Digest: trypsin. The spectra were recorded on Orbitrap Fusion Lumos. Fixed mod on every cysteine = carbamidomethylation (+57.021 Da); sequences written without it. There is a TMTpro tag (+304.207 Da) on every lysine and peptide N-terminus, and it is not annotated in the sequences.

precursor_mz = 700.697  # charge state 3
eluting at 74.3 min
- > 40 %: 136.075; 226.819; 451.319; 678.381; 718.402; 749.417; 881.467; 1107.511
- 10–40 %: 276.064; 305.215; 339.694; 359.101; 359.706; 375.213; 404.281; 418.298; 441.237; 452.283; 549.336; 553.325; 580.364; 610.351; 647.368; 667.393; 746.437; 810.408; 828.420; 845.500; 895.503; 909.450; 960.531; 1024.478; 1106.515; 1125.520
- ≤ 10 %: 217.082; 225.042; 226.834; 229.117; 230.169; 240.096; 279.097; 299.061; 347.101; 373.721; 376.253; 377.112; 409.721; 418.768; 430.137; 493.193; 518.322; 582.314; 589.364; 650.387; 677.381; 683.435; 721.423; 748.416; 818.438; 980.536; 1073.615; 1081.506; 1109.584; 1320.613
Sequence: FTGW(diox)YDVDLSEK, probability 90%
Calculated monoisotopic mass: 2099.0708 Da | Intensity explained: 25% | Order not fixed by the main ion series: Y5-D6
Explained peaks:
136.075 → imm Y
451.319 → y1+
667.393 → y3+
610.351 → b3+
1106.515 → b6+
828.420 → b4+
452.283 → b1+
580.364 → y2+
810.408 → b4-H2O+
305.215 → tag ion
895.503 → y5+
553.325 → b2+
493.193 → internal-YDVD
1320.613 → b8+